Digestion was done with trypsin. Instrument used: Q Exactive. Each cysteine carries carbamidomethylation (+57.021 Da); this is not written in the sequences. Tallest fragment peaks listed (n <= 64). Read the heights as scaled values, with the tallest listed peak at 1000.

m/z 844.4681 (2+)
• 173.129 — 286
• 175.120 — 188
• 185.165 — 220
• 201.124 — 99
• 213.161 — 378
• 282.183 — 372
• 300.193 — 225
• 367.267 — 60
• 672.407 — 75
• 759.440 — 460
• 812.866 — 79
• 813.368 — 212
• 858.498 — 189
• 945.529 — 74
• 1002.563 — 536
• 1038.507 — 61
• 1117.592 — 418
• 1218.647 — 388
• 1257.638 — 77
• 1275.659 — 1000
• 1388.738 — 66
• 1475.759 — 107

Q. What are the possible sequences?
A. VLSIGTDGSVSAEALIR [99%]

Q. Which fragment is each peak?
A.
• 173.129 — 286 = int LS-CO
• 175.120 — 188 = y1+
• 185.165 — 220 = a2+
• 201.124 — 99 = int LS
• 213.161 — 378 = b2+
• 282.183 — 372 = b3-H2O+
• 300.193 — 225 = b3+
• 367.267 — 60 = unassigned
• 672.407 — 75 = y6+
• 759.440 — 460 = y7+
• 812.866 — 79 = unassigned
• 813.368 — 212 = unassigned
• 858.498 — 189 = y8+
• 945.529 — 74 = y9+
• 1002.563 — 536 = y10+
• 1038.507 — 61 = unassigned
• 1117.592 — 418 = y11+
• 1218.647 — 388 = y12+
• 1257.638 — 77 = y13-H2O+
• 1275.659 — 1000 = y13+
• 1388.738 — 66 = y14+
• 1475.759 — 107 = y15+

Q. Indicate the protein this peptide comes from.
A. Beta-ketoacyl synthase (BruAb1_0865, Q57DQ3), residues 197 to 213.

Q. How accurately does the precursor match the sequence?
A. The error is +3.8 ppm relative to the theoretical m/z of 844.4649.